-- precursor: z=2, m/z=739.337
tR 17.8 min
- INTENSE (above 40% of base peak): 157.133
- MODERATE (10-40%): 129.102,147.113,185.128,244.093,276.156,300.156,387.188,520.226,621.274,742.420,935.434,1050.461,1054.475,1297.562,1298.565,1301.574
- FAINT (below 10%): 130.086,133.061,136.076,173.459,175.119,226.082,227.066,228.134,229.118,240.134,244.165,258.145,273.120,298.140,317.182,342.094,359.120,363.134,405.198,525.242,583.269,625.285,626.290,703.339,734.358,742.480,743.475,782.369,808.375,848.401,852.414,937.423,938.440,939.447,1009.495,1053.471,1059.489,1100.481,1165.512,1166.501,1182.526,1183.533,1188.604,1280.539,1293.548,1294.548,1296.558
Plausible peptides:
  AIDQDSNLTDEEK, probability 99%
Mods: none
Elemental formula: C59H96N16O28
Theoretical neutral mass: 1476.6580 Da
Intensity explained: 57%
Cleavages seen: 11 of 12
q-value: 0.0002
Measured neutral mass: 1476.659 Da
Peak labels: y1-H2O at 129.102 | y1-NH3 at 130.086 | y1 at 147.113 | a2 at 157.133 | b2 at 185.128 | NL internal at 228.134 | ID internal at 229.118 | DQ internal at 244.093 | y2-H2O at 258.145 | y2 at 276.156 | b3 at 300.156 | DQD internal at 359.120 | y3-H2O at 387.188 | y3 at 405.198 | y4 at 520.226 | y5 at 621.274 | y6 at 734.358 | y7 at 848.401 | y8 at 935.434 | y9 at 1050.461 | y11 at 1293.548 | y11 isotope at 1294.548

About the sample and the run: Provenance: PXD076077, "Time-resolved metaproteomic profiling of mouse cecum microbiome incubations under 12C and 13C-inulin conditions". Cleaved with trypsin. The peptide ions were fragmented by HCD; the mass spectrometer was Orbitrap Fusion.